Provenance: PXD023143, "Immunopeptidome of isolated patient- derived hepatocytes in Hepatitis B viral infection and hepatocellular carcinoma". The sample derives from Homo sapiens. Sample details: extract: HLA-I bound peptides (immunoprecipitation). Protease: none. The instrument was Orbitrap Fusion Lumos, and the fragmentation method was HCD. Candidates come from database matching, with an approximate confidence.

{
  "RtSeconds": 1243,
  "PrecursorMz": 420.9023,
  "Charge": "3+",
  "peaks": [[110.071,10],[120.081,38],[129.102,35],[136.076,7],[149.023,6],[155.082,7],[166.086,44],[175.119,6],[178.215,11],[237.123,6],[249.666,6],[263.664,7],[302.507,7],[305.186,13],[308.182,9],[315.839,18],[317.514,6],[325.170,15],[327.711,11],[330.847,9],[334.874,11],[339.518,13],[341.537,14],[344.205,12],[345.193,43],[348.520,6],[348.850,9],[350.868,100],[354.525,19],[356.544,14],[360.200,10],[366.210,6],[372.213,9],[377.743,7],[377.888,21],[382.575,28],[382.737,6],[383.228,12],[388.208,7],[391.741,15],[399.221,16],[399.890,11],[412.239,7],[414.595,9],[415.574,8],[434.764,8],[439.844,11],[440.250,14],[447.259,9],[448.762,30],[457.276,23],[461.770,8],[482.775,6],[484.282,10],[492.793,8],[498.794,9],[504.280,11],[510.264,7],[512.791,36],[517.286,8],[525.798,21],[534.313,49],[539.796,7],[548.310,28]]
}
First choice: RRNVKQNQAF (0.99)
Molecular formula: C53H89N21O15; Theoretical neutral mass: 1259.6847 Da; Share of listed intensity explained: 27%; Bonds covered: 6 of 9; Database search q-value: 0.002; Protein: Mechanosensitive cation channel TMEM63A (TMEM63A, O94886); Location: 594-603; Species: Homo sapiens
Peak assignments: y1 at 166.086, y2 at 237.123, b4²⁺ at 263.664, b5²⁺ at 327.711, b6²⁺ at 391.741, b7²⁺ at 448.762, b8²⁺ at 512.791, b9²⁺ at 548.310, b6-H2O²⁺ at 382.737, b6-NH3²⁺ at 383.228, b7-NH3²⁺ at 440.250, b8-NH3²⁺ at 504.280, b9-NH3²⁺ at 539.796, imm(F) at 120.081